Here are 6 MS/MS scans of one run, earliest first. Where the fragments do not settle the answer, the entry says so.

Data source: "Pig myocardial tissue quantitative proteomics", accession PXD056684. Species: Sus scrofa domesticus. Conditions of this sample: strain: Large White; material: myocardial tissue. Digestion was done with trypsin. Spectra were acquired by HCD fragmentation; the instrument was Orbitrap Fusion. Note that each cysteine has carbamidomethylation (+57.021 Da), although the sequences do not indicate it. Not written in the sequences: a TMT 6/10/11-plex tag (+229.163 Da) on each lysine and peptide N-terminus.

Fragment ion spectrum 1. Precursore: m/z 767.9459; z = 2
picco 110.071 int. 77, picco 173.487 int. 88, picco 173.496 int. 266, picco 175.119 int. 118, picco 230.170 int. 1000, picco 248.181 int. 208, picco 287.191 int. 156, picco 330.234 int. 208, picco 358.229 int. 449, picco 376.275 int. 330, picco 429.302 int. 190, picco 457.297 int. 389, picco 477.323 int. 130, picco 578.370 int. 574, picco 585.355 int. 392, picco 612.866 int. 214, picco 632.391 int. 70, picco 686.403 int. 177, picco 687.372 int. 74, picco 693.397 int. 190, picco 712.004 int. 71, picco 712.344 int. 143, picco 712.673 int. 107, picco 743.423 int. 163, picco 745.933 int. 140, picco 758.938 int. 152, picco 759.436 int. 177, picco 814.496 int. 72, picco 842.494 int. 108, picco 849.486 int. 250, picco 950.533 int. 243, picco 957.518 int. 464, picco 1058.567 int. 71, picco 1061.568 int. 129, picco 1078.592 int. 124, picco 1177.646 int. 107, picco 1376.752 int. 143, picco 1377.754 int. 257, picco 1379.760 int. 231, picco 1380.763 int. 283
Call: GAVQTGVDTTK (0.99)
Backbone bonds with an ion: 10 of 10
Interpreted peaks:
picco 110.071 int. 77 <unassigned>, picco 173.487 int. 88 <unassigned>, picco 173.496 int. 266 <unassigned>, picco 175.119 int. 118 <unassigned>, picco 230.170 int. 1000 <cleaved tag>, picco 248.181 int. 208 <unassigned>, picco 287.191 int. 156 <b1>, picco 330.234 int. 208 <a2>, picco 358.229 int. 449 <b2>, picco 376.275 int. 330 <y1>, picco 429.302 int. 190 <a3>, picco 457.297 int. 389 <b3>, picco 477.323 int. 130 <y2>, picco 578.370 int. 574 <y3>, picco 585.355 int. 392 <b4>, picco 612.866 int. 214 <unassigned>, picco 632.391 int. 70 <unassigned>, picco 686.403 int. 177 <b5>, picco 687.372 int. 74 <unassigned>, picco 693.397 int. 190 <y4>, picco 712.004 int. 71 <unassigned>, picco 712.344 int. 143 <unassigned>, picco 712.673 int. 107 <unassigned>, picco 743.423 int. 163 <b6>, picco 745.933 int. 140 <unassigned>, picco 758.938 int. 152 <precursor-H2O 2+>, picco 759.436 int. 177 <precursor-NH3 2+>, picco 814.496 int. 72 <a7>, picco 842.494 int. 108 <b7>, picco 849.486 int. 250 <y6>, picco 950.533 int. 243 <y7>, picco 957.518 int. 464 <b8>, picco 1058.567 int. 71 <b9>, picco 1061.568 int. 129 <y8-NH3>, picco 1078.592 int. 124 <y8>, picco 1177.646 int. 107 <unassigned>, picco 1376.752 int. 143 <unassigned>, picco 1377.754 int. 257 <unassigned>, picco 1379.760 int. 231 <unassigned>, picco 1380.763 int. 283 <unassigned>

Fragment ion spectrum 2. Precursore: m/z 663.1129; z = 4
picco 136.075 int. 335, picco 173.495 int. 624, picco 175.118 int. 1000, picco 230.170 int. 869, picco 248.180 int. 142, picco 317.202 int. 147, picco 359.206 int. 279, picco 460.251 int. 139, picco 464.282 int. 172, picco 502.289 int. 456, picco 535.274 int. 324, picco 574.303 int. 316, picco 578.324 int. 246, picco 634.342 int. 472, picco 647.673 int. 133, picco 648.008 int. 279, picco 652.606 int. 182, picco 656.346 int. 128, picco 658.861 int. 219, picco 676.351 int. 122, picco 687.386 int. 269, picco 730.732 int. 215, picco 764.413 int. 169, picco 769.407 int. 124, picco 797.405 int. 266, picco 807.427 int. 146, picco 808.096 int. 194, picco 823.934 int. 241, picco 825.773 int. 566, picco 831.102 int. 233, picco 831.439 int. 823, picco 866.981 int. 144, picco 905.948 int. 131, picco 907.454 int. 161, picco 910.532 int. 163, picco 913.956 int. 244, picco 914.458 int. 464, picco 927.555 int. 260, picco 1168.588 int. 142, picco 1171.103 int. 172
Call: EGSALTEGAKEDKGEVADR (0.90)
Backbone bonds with an ion: 7 of 18
Interpreted peaks:
picco 136.075 int. 335 <unassigned>, picco 173.495 int. 624 <unassigned>, picco 175.118 int. 1000 <y1>, picco 230.170 int. 869 <cleaved tag>, picco 248.180 int. 142 <unassigned>, picco 317.202 int. 147 <unassigned>, picco 359.206 int. 279 <unassigned>, picco 460.251 int. 139 <y4>, picco 464.282 int. 172 <unassigned>, picco 502.289 int. 456 <y7 2+>, picco 535.274 int. 324 <unassigned>, picco 574.303 int. 316 <b4>, picco 578.324 int. 246 <y12 3+>, picco 634.342 int. 472 <unassigned>, picco 647.673 int. 133 <unassigned>, picco 648.008 int. 279 <unassigned>, picco 652.606 int. 182 <unassigned>, picco 656.346 int. 128 <unassigned>, picco 658.861 int. 219 <precursor-NH3 4+>, picco 676.351 int. 122 <unassigned>, picco 687.386 int. 269 <b5>, picco 730.732 int. 215 <b15 3+>, picco 764.413 int. 169 <y18 3+>, picco 769.407 int. 124 <unassigned>, picco 797.405 int. 266 <unassigned>, picco 807.427 int. 146 <unassigned>, picco 808.096 int. 194 <unassigned>, picco 823.934 int. 241 <b12 2+>, picco 825.773 int. 566 <b18 3+>, picco 831.102 int. 233 <unassigned>, picco 831.439 int. 823 <unassigned>, picco 866.981 int. 144 <y12 2+>, picco 905.948 int. 131 <unassigned>, picco 907.454 int. 161 <unassigned>, picco 910.532 int. 163 <unassigned>, picco 913.956 int. 244 <unassigned>, picco 914.458 int. 464 <unassigned>, picco 927.555 int. 260 <unassigned>, picco 1168.588 int. 142 <unassigned>, picco 1171.103 int. 172 <unassigned>

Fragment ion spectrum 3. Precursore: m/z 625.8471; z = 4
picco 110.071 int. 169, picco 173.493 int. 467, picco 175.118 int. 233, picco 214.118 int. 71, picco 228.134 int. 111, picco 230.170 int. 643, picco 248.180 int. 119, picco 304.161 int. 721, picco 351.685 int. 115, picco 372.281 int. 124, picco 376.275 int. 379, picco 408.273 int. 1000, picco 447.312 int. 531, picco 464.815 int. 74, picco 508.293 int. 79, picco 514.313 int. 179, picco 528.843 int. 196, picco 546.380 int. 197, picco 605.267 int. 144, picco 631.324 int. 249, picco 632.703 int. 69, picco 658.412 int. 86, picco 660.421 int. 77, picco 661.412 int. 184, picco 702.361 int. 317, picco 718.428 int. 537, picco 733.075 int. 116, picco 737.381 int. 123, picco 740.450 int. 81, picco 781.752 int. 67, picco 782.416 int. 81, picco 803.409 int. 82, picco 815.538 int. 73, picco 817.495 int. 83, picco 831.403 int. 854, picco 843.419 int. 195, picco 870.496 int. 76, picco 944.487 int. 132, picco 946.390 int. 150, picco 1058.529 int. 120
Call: IKDPDAVKPEDWDER (0.90)
Backbone bonds with an ion: 6 of 14
Organism: Sus scrofa
Interpreted peaks:
picco 110.071 int. 169 <unassigned>, picco 173.493 int. 467 <unassigned>, picco 175.118 int. 233 <y1>, picco 214.118 int. 71 <unassigned>, picco 228.134 int. 111 <unassigned>, picco 230.170 int. 643 <cleaved tag>, picco 248.180 int. 119 <unassigned>, picco 304.161 int. 721 <y2>, picco 351.685 int. 115 <unassigned>, picco 372.281 int. 124 <unassigned>, picco 376.275 int. 379 <unassigned>, picco 408.273 int. 1000 <b3 2+>, picco 447.312 int. 531 <unassigned>, picco 464.815 int. 74 <unassigned>, picco 508.293 int. 79 <unassigned>, picco 514.313 int. 179 <b5 2+>, picco 528.843 int. 196 <unassigned>, picco 546.380 int. 197 <unassigned>, picco 605.267 int. 144 <y4>, picco 631.324 int. 249 <unassigned>, picco 632.703 int. 69 <b11 3+>, picco 658.412 int. 86 <unassigned>, picco 660.421 int. 77 <unassigned>, picco 661.412 int. 184 <unassigned>, picco 702.361 int. 317 <unassigned>, picco 718.428 int. 537 <unassigned>, picco 733.075 int. 116 <b13 3+>, picco 737.381 int. 123 <y10 2+>, picco 740.450 int. 81 <PDAVK internal>, picco 781.752 int. 67 <unassigned>, picco 782.416 int. 81 <unassigned>, picco 803.409 int. 82 <unassigned>, picco 815.538 int. 73 <b3>, picco 817.495 int. 83 <unassigned>, picco 831.403 int. 854 <unassigned>, picco 843.419 int. 195 <y12 2+>, picco 870.496 int. 76 <unassigned>, picco 944.487 int. 132 <unassigned>, picco 946.390 int. 150 <y7>, picco 1058.529 int. 120 <unassigned>

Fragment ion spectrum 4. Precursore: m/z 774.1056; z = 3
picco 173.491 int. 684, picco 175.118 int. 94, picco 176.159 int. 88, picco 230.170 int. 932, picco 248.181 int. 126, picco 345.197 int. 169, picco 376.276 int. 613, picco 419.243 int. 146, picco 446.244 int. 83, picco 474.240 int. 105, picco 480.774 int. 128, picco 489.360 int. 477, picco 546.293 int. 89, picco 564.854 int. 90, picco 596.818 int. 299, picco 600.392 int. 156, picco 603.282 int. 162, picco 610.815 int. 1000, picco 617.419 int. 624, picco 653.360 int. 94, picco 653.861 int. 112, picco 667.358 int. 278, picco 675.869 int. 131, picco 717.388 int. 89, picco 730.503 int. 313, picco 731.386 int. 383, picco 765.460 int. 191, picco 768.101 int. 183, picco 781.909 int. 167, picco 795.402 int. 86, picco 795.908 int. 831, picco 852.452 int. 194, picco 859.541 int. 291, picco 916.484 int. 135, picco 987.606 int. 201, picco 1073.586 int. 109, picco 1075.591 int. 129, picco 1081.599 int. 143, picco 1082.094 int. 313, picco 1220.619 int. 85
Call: DEEKMELQEIQLK (0.50); DEEKMEIQEIQLK (0.50)
Interpreted peaks (top candidate):
picco 173.491 int. 684 <unassigned>, picco 175.118 int. 94 <unassigned>, picco 176.159 int. 88 <unassigned>, picco 230.170 int. 932 <cleaved tag>, picco 248.181 int. 126 <unassigned>, picco 345.197 int. 169 <b1>, picco 376.276 int. 613 <y1>, picco 419.243 int. 146 <unassigned>, picco 446.244 int. 83 <a2>, picco 474.240 int. 105 <b2>, picco 480.774 int. 128 <b4 2+>, picco 489.360 int. 477 <y2>, picco 546.293 int. 89 <b5 2+>, picco 564.854 int. 90 <unassigned>, picco 596.818 int. 299 <unassigned>, picco 600.392 int. 156 <y3-NH3>, picco 603.282 int. 162 <b3>, picco 610.815 int. 1000 <b6 2+>, picco 617.419 int. 624 <y3>, picco 653.360 int. 94 <unassigned>, picco 653.861 int. 112 <unassigned>, picco 667.358 int. 278 <b7 2+>, picco 675.869 int. 131 <unassigned>, picco 717.388 int. 89 <unassigned>, picco 730.503 int. 313 <y4>, picco 731.386 int. 383 <b8 2+>, picco 765.460 int. 191 <unassigned>, picco 768.101 int. 183 <precursor-H2O 3+>, picco 781.909 int. 167 <unassigned>, picco 795.402 int. 86 <unassigned>, picco 795.908 int. 831 <b9 2+>, picco 852.452 int. 194 <b10 2+>, picco 859.541 int. 291 <y5>, picco 916.484 int. 135 <b11 2+>, picco 987.606 int. 201 <y6>, picco 1073.586 int. 109 <unassigned>, picco 1075.591 int. 129 <unassigned>, picco 1081.599 int. 143 <unassigned>, picco 1082.094 int. 313 <unassigned>, picco 1220.619 int. 85 <b6>

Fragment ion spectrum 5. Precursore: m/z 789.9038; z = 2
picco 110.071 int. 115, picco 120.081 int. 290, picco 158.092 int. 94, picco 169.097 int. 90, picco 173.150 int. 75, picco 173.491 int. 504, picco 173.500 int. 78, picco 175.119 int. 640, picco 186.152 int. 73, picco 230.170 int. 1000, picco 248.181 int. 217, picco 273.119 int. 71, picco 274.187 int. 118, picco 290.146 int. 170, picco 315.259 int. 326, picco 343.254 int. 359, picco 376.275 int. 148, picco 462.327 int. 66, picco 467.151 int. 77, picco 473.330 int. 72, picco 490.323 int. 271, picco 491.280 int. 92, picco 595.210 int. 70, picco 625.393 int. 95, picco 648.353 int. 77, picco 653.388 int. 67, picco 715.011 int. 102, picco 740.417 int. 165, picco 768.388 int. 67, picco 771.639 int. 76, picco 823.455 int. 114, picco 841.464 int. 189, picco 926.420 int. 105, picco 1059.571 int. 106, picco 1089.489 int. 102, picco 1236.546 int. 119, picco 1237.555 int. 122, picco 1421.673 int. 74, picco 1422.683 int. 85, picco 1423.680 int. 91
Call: LFYSTFATEDR (0.99)
Backbone bonds with an ion: 8 of 10
Interpreted peaks:
picco 110.071 int. 115 <unassigned>, picco 120.081 int. 290 <imm. F>, picco 158.092 int. 94 <y1-NH3>, picco 169.097 int. 90 <unassigned>, picco 173.150 int. 75 <unassigned>, picco 173.491 int. 504 <unassigned>, picco 173.500 int. 78 <unassigned>, picco 175.119 int. 640 <y1>, picco 186.152 int. 73 <unassigned>, picco 230.170 int. 1000 <cleaved tag>, picco 248.181 int. 217 <unassigned>, picco 273.119 int. 71 <y2-NH3>, picco 274.187 int. 118 <unassigned>, picco 290.146 int. 170 <y2>, picco 315.259 int. 326 <a1>, picco 343.254 int. 359 <b1>, picco 376.275 int. 148 <unassigned>, picco 462.327 int. 66 <a2>, picco 467.151 int. 77 <unassigned>, picco 473.330 int. 72 <unassigned>, picco 490.323 int. 271 <b2>, picco 491.280 int. 92 <unassigned>, picco 595.210 int. 70 <unassigned>, picco 625.393 int. 95 <a3>, picco 648.353 int. 77 <unassigned>, picco 653.388 int. 67 <b3>, picco 715.011 int. 102 <unassigned>, picco 740.417 int. 165 <b4>, picco 768.388 int. 67 <unassigned>, picco 771.639 int. 76 <unassigned>, picco 823.455 int. 114 <b5-H2O>, picco 841.464 int. 189 <b5>, picco 926.420 int. 105 <y8>, picco 1059.571 int. 106 <b7>, picco 1089.489 int. 102 <y9>, picco 1236.546 int. 119 <y10>, picco 1237.555 int. 122 <y10 isotope>, picco 1421.673 int. 74 <unassigned>, picco 1422.683 int. 85 <unassigned>, picco 1423.680 int. 91 <unassigned>

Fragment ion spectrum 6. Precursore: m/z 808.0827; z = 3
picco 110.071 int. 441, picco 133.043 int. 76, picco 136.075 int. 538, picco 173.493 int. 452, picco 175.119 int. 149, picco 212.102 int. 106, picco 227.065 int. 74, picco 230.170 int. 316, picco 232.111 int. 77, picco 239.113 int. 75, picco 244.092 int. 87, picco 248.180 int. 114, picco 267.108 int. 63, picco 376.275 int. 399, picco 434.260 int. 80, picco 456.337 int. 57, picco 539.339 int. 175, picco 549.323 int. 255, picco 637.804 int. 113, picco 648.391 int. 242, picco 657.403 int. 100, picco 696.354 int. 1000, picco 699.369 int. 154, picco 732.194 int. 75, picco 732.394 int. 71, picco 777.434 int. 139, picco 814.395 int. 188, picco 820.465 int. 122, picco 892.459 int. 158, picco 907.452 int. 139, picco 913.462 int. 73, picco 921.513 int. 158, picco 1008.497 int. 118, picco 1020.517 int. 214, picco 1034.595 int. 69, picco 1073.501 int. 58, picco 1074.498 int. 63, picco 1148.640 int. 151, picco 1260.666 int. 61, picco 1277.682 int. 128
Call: GFFDPNTHENLTYGQLLAR (0.99)
Backbone bonds with an ion: 11 of 18
Interpreted peaks:
picco 110.071 int. 441 <imm. H>, picco 133.043 int. 76 <unassigned>, picco 136.075 int. 538 <imm. Y>, picco 173.493 int. 452 <unassigned>, picco 175.119 int. 149 <y1>, picco 212.102 int. 106 <PN internal>, picco 227.065 int. 74 <unassigned>, picco 230.170 int. 316 <cleaved tag>, picco 232.111 int. 77 <unassigned>, picco 239.113 int. 75 <TH internal>, picco 244.092 int. 87 <EN internal>, picco 248.180 int. 114 <unassigned>, picco 267.108 int. 63 <HE internal>, picco 376.275 int. 399 <unassigned>, picco 434.260 int. 80 <b2>, picco 456.337 int. 57 <unassigned>, picco 539.339 int. 175 <unassigned>, picco 549.323 int. 255 <unassigned>, picco 637.804 int. 113 <b9 2+>, picco 648.391 int. 242 <unassigned>, picco 657.403 int. 100 <y6>, picco 696.354 int. 1000 <b4>, picco 699.369 int. 154 <unassigned>, picco 732.194 int. 75 <unassigned>, picco 732.394 int. 71 <unassigned>, picco 777.434 int. 139 <unassigned>, picco 814.395 int. 188 <unassigned>, picco 820.465 int. 122 <y7>, picco 892.459 int. 158 <unassigned>, picco 907.452 int. 139 <b6>, picco 913.462 int. 73 <unassigned>, picco 921.513 int. 158 <y8>, picco 1008.497 int. 118 <b7>, picco 1020.517 int. 214 <unassigned>, picco 1034.595 int. 69 <y9>, picco 1073.501 int. 58 <unassigned>, picco 1074.498 int. 63 <unassigned>, picco 1148.640 int. 151 <y10>, picco 1260.666 int. 61 <y11-NH3>, picco 1277.682 int. 128 <y11>
Probable co-eluting peptide: FTAVEDQYYCVDCYK, charge 3, m/z 807.05; its peaks: 376.275 = y1 | 539.339 = y2 | 549.323 = b3 | 648.391 = b4 | 699.369 = y3 | 777.434 = b5 | 814.395 = y4 | 892.459 = b6 | 913.462 = y5 | 1020.517 = b7 | 1073.501 = y6